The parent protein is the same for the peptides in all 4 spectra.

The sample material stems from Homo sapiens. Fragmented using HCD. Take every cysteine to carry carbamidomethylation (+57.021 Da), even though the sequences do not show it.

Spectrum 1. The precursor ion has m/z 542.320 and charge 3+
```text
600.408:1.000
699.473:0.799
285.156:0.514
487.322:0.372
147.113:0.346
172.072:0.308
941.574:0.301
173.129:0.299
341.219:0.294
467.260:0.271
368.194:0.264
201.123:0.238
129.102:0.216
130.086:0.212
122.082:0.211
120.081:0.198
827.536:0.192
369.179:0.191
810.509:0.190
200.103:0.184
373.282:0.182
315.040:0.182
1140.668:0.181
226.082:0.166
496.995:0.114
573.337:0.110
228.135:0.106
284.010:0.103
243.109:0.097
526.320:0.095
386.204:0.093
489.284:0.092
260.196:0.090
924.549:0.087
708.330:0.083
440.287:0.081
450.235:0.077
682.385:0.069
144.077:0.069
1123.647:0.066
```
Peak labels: y(1)-H2O = 129.102; y(1)-NH3 = 130.086; a(2) = 144.077; y(1) = 147.113; b(2) = 172.072; TV-CO internal = 173.129; AQ internal = 200.103; TV internal = 201.123; QV internal = 228.135; QN internal = 243.109; y(2) = 260.196; b(3) = 285.156; QVL internal = 341.219; b(4)-H2O = 368.194; b(4)-NH3 = 369.179; y(3) = 373.282; b(4) = 386.204; VLNL internal = 440.287; b(5)-H2O = 467.260; y(4) = 487.322; y(5) = 600.408; y(6) = 699.473; y(7)-NH3 = 810.509; y(7) = 827.536; y(8)-NH3 = 924.549; y(8) = 941.574; y(10)-NH3 = 1123.647; y(10) = 1140.668
Matches:
#1 NGLTVAQNQVLNLIK, 99%

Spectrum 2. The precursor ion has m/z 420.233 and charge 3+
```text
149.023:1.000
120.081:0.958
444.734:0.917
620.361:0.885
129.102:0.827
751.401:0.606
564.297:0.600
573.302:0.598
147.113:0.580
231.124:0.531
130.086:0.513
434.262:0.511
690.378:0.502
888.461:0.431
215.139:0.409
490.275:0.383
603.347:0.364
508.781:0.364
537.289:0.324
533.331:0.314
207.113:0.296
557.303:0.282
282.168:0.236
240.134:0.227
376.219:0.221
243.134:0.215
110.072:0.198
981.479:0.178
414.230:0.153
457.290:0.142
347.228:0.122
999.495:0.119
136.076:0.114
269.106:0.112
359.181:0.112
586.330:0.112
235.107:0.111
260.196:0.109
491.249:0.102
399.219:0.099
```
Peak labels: imm. H = 110.072; y(1)-H2O = 129.102; y(1)-NH3 = 130.086; y(1) = 147.113; a(2) = 215.139; b(2) = 243.134; y(2) = 260.196; HM internal = 269.106; y(3) = 347.228; parent-H2O^3 = 414.230; y(4) = 434.262; y(8)^2 = 444.734; b(4)-H2O = 490.275; b(9)-H2O^2 = 491.249; y(9)^2 = 508.781; y(5) = 533.331; y(6) = 620.361; y(7) = 751.401; y(8) = 888.461; b(9)-H2O = 981.479; b(9) = 999.495
Matches:
#1 Q(deam)LKHMSVSSIK, 99%

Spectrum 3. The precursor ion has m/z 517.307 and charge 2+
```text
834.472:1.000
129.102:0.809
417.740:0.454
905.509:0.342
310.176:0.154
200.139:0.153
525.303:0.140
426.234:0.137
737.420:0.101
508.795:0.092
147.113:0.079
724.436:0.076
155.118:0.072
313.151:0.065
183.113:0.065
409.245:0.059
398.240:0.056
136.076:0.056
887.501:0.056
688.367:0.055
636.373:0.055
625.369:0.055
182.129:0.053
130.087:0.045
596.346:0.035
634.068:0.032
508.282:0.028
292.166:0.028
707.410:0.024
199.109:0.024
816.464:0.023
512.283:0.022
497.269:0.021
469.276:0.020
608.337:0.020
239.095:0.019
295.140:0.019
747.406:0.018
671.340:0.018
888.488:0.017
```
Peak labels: y(1)-H2O = 129.102; y(1)-NH3 = 130.087; imm. Y = 136.076; y(1) = 147.113; b(2)-H2O = 182.129; b(2)-NH3 = 183.113; PT internal = 199.109; b(2) = 200.139; y(2)-H2O = 292.166; PTN-H2O internal = 295.140; y(2) = 310.176; PTN internal = 313.151; b(4) = 398.240; y(3) = 409.245; y(7)^2 = 417.740; PTNI internal = 426.234; parent-NH3^2 = 508.795; b(5) = 512.283; PTNIV internal = 525.303; b(6)-NH3 = 608.337; b(6) = 625.369; y(5) = 636.373; PTNIVY internal = 688.367; b(7)-NH3 = 707.410; b(7) = 724.436; y(6) = 737.420; y(7)-H2O = 816.464; y(7) = 834.472; b(8) = 887.501; y(8)-NH3 = 888.488; y(8) = 905.509
Matches:
#1 KAPTNIVYK, 99%

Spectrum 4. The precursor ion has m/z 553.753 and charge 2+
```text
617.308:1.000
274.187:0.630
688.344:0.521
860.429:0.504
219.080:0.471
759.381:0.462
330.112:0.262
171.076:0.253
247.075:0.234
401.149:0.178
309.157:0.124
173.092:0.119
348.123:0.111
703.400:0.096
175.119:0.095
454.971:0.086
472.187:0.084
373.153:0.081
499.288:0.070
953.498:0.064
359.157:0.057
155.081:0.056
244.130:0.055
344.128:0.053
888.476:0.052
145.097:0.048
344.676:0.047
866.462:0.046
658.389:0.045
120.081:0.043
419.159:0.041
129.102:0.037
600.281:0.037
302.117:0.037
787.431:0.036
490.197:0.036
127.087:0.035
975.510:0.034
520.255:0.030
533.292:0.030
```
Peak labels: TA-CO internal = 145.097; TA-H2O internal = 155.081; TA internal = 173.092; y(1) = 175.119; a(2) = 219.080; TAA internal = 244.130; b(2) = 247.075; y(2) = 274.187; y(5)^2 = 309.157; b(3)-H2O = 330.112; PMD internal = 344.128; y(6)^2 = 344.676; b(3) = 348.123; b(4)-H2O = 401.149; b(4) = 419.159; b(5)-H2O = 472.187; b(5) = 490.197; y(4) = 520.255; y(5)-NH3 = 600.281; y(5) = 617.308; y(6) = 688.344; y(7) = 759.381; y(8) = 860.429
Matches:
#1 DMTAAPMDVR, 99%

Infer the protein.
Replication protein A 32 kDa subunit (RPA2, P15927).

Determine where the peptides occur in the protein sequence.
KAPTNIVYK (85-93), DMTAAPMDVR (96-105), NGLTVAQNQVLNLIK (203-217), QLKHMSVSSIK (233-243).

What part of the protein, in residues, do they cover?
Coverage = 45/270 residues = 17%.